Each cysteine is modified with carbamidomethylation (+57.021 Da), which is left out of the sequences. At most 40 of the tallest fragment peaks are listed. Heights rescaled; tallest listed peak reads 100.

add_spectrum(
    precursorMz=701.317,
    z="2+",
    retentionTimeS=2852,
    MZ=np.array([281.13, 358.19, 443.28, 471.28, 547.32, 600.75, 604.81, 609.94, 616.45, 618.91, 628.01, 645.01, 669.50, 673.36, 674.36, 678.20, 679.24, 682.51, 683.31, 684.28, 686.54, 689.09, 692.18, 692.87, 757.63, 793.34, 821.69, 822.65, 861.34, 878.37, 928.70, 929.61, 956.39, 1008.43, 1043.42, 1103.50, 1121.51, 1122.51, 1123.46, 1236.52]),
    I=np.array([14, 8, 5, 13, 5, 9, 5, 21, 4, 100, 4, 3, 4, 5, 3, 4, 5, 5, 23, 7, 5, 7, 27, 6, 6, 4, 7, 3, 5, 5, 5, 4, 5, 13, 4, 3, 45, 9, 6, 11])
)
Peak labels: 281.13 [y2+]; 793.34 [y6+]; 956.39 [y7+]; 1043.42 [y8+]; 616.45 [y10++]; 645.01 [y11++]; 861.34 [b8+]; 1008.43 [b9+]; 1121.51 [b10+]; 1236.52 [b11+]; 618.91 [b11++]; 1103.50 [b10-H2O+]; 609.94 [b11-H2O++]; 692.18 [prec-H2O++]; 1122.51 [b10+ isotope]
Match: LGSTSYHDFLDF [0.99]
Elemental formula: C65H88N14O21
Theoretical neutral mass: 1400.6248 Da
Backbone bonds with an ion: 9 of 11

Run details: Sample conditions: run type: standard; material: synthetic tryptic peptide pool. The spectra come from Orbitrap Fusion ETD, and fragmentation was by CID. Fragment tolerance: 0.5 m/z. These are synthetic peptides, not a digest.